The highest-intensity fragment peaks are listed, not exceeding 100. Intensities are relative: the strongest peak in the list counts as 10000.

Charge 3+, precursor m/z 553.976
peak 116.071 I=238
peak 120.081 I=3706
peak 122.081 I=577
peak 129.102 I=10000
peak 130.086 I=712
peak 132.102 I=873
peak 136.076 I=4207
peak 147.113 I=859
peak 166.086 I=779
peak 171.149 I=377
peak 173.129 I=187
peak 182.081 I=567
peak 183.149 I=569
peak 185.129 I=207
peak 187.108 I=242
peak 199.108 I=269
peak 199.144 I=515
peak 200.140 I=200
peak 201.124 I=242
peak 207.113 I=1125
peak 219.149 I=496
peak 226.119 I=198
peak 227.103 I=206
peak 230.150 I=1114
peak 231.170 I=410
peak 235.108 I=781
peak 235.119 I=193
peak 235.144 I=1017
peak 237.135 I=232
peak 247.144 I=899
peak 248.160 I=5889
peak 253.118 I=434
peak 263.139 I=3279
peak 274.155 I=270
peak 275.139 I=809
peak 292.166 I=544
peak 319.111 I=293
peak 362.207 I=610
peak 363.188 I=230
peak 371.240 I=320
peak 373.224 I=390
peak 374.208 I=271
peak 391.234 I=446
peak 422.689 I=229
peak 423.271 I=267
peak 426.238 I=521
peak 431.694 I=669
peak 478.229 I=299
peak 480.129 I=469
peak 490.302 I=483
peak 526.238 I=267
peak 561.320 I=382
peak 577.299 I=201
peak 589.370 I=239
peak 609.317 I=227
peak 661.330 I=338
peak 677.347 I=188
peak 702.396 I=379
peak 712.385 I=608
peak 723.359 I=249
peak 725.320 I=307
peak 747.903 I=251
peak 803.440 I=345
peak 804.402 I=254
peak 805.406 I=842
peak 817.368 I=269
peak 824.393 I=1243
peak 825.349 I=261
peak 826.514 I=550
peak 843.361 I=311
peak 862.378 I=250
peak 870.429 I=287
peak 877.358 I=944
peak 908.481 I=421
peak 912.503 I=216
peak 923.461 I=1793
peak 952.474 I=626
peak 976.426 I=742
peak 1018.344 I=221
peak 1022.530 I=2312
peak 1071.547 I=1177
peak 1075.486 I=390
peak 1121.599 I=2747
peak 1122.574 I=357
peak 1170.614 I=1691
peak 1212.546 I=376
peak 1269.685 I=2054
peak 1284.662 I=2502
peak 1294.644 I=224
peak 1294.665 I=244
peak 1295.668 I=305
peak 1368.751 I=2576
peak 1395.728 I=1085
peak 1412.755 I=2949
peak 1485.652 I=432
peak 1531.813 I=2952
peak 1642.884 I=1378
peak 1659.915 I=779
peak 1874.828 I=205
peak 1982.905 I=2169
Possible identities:
* KYVVVYFREIDTK (99%)
Modified residues: none | Molecular formula: C79H122N18O21 | Theoretical neutral mass: 1658.9032 Da | Matched intensity: 52% | Source protein: Interleukin-17 receptor B (IL17RB, Q9NRM6) | Position in protein: 442-454 | Neutral mass: 1658.906 Da
Peak identities:
147.113 y1
248.160 y2
363.188 y3
908.481 y7
1071.547 y8
1170.614 y9
1269.685 y10
1368.751 y11
1531.813 y12
292.166 b2
391.234 b3
490.302 b4
589.370 b5
1412.755 b11
129.102 y1-18
130.086 y1-17
230.150 y2-18
116.071 y2-17^2+
577.299 y9-17^2+
274.155 b2-18
275.139 b2-17
373.224 b3-18
374.208 b3-17
1395.728 b11-17
1659.915 parent
362.207 internal YVV
120.081 immonium F
136.076 immonium Y

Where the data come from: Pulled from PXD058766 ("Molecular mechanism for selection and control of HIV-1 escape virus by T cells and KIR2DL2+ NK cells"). The study's record names Homo sapiens and Human immunodeficiency virus 1. Sample conditions: strain: CD4.221-C*12:02; material: B lymphoblastoid cells; treatment: HIV-1 NL4-3 PolV472A infection; genotype: virus Pol V472A mutant; time: 3 days post infection; extract: HLA class I peptides (W6/32 immunoprecipitation); fraction: odd fraction pool. The peptides went into the measurement without being digested by a protease. Mass spectrometer: Q Exactive HF.